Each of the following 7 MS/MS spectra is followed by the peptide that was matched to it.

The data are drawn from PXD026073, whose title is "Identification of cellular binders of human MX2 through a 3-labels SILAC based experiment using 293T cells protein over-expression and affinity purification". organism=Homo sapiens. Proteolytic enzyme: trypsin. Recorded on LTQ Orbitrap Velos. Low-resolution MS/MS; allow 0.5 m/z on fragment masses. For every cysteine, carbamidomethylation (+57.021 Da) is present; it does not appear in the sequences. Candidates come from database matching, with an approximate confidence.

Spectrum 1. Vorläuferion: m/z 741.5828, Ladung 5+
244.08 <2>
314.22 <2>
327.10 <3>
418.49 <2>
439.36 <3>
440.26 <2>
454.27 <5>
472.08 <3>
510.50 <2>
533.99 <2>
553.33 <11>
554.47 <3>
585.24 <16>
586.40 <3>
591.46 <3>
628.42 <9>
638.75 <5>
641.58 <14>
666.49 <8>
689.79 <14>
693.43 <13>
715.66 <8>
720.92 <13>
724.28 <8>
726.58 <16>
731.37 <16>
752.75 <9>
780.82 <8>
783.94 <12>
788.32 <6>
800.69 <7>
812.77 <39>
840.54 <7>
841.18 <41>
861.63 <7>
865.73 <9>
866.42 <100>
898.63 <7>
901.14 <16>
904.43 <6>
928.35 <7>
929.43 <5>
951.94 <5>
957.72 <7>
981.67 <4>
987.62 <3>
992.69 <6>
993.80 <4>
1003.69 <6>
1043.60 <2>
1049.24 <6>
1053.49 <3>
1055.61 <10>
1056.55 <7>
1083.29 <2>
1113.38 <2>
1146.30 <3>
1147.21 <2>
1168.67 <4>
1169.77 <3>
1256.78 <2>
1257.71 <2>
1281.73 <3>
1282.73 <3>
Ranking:
1) NETLDATHLAEFHQIEGVVADHGLTLGHLMGVLR(+10.01) - very strong
Precursor mass error: -1.1 ppm
Organism: Homo sapiens
Order not fixed by the main ion series: N1-E2, T3-H13, E16-V18, V19-D21, H22-L29, G31-R34
Assigned peaks:
454.27,y4
585.24,y5
992.69,y19^2
1049.24,y20^2
1113.38,y21^2
244.08,b2
1003.69,b18^2
1146.30,b21^2
327.10,b3-H2O
731.37,b13-H2O^2
586.40,y5 isotope

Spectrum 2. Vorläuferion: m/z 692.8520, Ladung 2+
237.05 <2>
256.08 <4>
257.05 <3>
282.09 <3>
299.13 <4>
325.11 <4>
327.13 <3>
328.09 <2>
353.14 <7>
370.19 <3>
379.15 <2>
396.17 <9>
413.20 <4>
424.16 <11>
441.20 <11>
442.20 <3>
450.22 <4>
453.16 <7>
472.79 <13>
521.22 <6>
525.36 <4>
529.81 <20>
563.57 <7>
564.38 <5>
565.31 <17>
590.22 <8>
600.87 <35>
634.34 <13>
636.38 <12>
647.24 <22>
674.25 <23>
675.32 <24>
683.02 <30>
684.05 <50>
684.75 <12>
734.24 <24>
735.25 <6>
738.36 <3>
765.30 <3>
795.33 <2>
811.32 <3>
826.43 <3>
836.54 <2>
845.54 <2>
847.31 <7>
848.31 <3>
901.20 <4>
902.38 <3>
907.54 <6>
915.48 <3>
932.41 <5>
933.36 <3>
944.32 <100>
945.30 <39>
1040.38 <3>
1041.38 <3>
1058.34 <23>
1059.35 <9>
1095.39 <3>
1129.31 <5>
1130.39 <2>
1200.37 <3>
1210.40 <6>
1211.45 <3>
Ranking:
1) LAAANPISGHYDR - very strong
Precursor mass error: -0.0 ppm
Organism: Homo sapiens
Order not fixed by the main ion series: none
Assigned peaks:
453.16,y3
590.22,y4
647.24,y5
734.24,y6
847.31,y7
944.32,y8
472.79,y8^2
1058.34,y9
529.81,y9^2
565.31,y10^2
600.87,y11^2
636.38,y12^2
256.08,b3
327.13,b4
441.20,b5
738.36,b8
795.33,b9
932.41,b10
1095.39,b11
1210.40,b12
1040.38,y9-H2O
424.16,b5-NH3
521.22,b6-NH3
634.34,b7-NH3
915.48,b10-NH3
299.13,a4
413.20,a5
684.05,precursor-H2O^2
684.75,precursor-NH3^2
442.20,b5 isotope
735.25,y6 isotope
848.31,y7 isotope
933.36,b10 isotope
945.30,y8 isotope
1059.35,y9 isotope
1211.45,b12 isotope

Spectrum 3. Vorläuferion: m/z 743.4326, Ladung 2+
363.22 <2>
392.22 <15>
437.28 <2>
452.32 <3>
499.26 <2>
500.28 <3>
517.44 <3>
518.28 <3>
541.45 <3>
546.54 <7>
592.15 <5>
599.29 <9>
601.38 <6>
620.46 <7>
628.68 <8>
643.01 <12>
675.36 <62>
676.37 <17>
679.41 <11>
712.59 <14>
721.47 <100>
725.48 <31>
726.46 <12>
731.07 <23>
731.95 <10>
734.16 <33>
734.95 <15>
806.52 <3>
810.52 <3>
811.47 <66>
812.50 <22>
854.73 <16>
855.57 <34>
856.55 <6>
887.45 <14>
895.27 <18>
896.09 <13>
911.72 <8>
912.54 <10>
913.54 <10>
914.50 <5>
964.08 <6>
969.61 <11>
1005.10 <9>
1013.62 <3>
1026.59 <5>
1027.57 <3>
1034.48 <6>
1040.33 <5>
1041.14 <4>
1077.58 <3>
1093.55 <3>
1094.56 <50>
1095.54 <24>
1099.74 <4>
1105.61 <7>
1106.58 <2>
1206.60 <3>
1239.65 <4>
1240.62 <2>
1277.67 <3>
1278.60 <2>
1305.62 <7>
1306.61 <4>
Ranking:
1) TQR(+6.02)PADVIFATVR(+6.02) - very strong
Precursor mass error: +0.3 ppm
Organism: Homo sapiens
Order not fixed by the main ion series: T1-R3, A5-D6
Assigned peaks:
452.32,y4
599.29,y5
712.59,y6
811.47,y7
499.26,y9^2
1094.56,y10
392.22,b3
675.36,b6
887.45,b8
1034.48,b9
1105.61,b10
1206.60,b11
1305.62,b12
363.22,y3-H2O
1239.65,y11-NH3
1277.67,a12
734.16,precursor-H2O^2
676.37,b6 isotope
812.50,y7 isotope
1095.54,y10 isotope
1106.58,b10 isotope
1240.62,y11-NH3 isotope
1306.61,b12 isotope

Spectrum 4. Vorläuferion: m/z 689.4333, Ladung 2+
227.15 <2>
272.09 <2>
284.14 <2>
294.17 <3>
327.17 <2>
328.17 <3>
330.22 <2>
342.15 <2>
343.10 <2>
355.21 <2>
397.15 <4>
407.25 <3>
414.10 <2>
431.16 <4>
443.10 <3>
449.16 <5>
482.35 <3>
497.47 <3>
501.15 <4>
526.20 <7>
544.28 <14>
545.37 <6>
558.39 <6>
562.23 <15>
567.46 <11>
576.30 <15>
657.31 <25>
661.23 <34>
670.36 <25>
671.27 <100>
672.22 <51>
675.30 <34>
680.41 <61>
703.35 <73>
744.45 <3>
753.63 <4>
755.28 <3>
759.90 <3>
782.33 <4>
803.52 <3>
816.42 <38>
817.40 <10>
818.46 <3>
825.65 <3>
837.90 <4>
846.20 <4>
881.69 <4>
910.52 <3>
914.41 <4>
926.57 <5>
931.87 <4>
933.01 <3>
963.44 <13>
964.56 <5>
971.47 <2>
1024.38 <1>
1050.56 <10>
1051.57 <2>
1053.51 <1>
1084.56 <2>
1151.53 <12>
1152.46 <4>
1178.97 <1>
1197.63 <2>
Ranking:
1) LLTSFLPAQLLR(+6.02) - very strong
Precursor mass error: +2.4 ppm
Organism: Homo sapiens
Order not fixed by the main ion series: P7-Q9
Assigned peaks:
294.17,y2
407.25,y3
703.35,y6
816.42,y7
963.44,y8
482.35,y8^2
1050.56,y9
1151.53,y10
576.30,y10^2
227.15,b2
328.17,b3
562.23,b5
675.30,b6
971.47,b9
1084.56,b10
1197.63,b11
567.46,y10-H2O^2
397.15,b4-H2O
544.28,b5-H2O
657.31,b6-H2O
744.45,a7
680.41,precursor-H2O^2
545.37,b5-H2O isotope
817.40,y7 isotope
964.56,y8 isotope
1051.57,y9 isotope
1152.46,y10 isotope

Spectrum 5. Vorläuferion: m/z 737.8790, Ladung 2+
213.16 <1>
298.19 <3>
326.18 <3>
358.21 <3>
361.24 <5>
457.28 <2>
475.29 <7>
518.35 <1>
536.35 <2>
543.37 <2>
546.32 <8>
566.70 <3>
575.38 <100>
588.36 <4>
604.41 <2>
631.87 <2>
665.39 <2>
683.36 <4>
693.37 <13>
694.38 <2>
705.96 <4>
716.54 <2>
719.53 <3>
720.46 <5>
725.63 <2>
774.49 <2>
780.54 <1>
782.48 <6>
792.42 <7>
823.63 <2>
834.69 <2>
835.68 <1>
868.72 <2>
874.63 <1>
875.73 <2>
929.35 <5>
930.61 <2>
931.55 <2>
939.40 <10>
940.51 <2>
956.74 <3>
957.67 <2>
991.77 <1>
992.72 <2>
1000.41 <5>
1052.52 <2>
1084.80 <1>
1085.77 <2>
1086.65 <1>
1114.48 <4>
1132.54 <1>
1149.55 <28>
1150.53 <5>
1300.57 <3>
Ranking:
1) (+26.02)-EGLPLM(+15.99)VFANWR - strong
Precursor mass error: -0.3 ppm
Organism: Homo sapiens
Order not fixed by the main ion series: E1-L3, P4-L5
Assigned peaks:
361.24,y2
475.29,y3
546.32,y4
693.37,y5
792.42,y6
939.40,y7
1149.55,y9
575.38,y9^2
326.18,b3
683.36,b6
782.48,b7
929.35,b8
1000.41,b9
1114.48,b10
1300.57,b11
457.28,y3-H2O
774.49,y6-H2O
298.19,a3
694.38,y5 isotope
940.51,y7 isotope
1150.53,y9 isotope

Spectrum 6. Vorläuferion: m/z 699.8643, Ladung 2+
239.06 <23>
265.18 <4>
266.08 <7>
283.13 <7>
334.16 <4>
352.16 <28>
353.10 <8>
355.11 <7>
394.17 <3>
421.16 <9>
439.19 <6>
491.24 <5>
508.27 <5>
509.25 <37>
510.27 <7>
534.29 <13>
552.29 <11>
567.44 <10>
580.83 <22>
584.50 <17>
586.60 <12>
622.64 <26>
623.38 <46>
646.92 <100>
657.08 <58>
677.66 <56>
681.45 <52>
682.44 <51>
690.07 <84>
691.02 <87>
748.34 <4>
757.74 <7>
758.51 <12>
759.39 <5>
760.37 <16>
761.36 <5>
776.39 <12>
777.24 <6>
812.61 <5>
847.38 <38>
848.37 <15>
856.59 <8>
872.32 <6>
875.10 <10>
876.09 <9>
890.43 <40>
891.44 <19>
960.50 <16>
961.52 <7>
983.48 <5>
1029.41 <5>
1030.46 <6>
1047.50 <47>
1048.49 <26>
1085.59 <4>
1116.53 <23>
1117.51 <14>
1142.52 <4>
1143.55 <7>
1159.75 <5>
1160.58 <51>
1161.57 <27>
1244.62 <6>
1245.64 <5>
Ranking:
1) THLSLSHNPEQK(+8.01) - very strong
Precursor mass error: -0.2 ppm
Organism: Homo sapiens
Order not fixed by the main ion series: T1-H2, P9-E10
Assigned peaks:
283.13,y2
509.25,y4
623.38,y5
760.37,y6
847.38,y7
960.50,y8
1047.50,y9
1160.58,y10
580.83,y10^2
239.06,b2
352.16,b3
439.19,b4
552.29,b5
776.39,b7
890.43,b8
1116.53,b10
1244.62,b11
265.18,y2-H2O
266.08,y2-NH3
394.17,y3-H2O
491.24,y4-H2O
1029.41,y9-H2O
1030.46,y9-NH3
1142.52,y10-H2O
1143.55,y10-NH3
334.16,b3-H2O
421.16,b4-H2O
534.29,b5-H2O
758.51,b7-H2O
872.32,b8-H2O
748.34,a7
691.02,precursor-H2O^2
353.10,b3 isotope
510.27,y4 isotope
761.36,y6 isotope
777.24,b7 isotope
848.37,y7 isotope
891.44,b8 isotope
961.52,y8 isotope
1048.49,y9 isotope
1117.51,b10 isotope
1161.57,y10 isotope
1245.64,b11 isotope

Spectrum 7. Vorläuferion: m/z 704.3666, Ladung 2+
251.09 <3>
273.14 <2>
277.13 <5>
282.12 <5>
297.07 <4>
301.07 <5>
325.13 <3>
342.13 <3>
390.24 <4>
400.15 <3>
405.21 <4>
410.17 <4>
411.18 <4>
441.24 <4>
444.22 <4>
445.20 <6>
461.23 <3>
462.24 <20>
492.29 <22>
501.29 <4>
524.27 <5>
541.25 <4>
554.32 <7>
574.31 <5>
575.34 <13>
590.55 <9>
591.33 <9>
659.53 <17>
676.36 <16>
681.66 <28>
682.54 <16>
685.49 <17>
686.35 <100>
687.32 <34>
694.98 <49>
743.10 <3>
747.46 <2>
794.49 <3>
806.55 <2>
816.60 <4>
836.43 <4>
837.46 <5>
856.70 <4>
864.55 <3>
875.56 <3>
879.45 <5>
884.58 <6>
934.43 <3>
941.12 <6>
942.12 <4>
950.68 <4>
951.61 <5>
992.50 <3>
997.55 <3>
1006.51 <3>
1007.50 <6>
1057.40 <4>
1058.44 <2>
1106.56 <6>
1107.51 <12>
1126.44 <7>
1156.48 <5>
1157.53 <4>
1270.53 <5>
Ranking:
1) HYDLNQLLEPR(+10.01) - strong
Precursor mass error: +0.3 ppm
Organism: Homo sapiens
Order not fixed by the main ion series: N5-L7, P10-R11
Assigned peaks:
282.12,y2
411.18,y3
524.27,y4
879.45,y7
992.50,y8
1107.51,y9
554.32,y9^2
1270.53,y10
301.07,b2
997.55,b8
1126.44,b9
747.46,y6-H2O
273.14,a2
694.98,precursor-H2O^2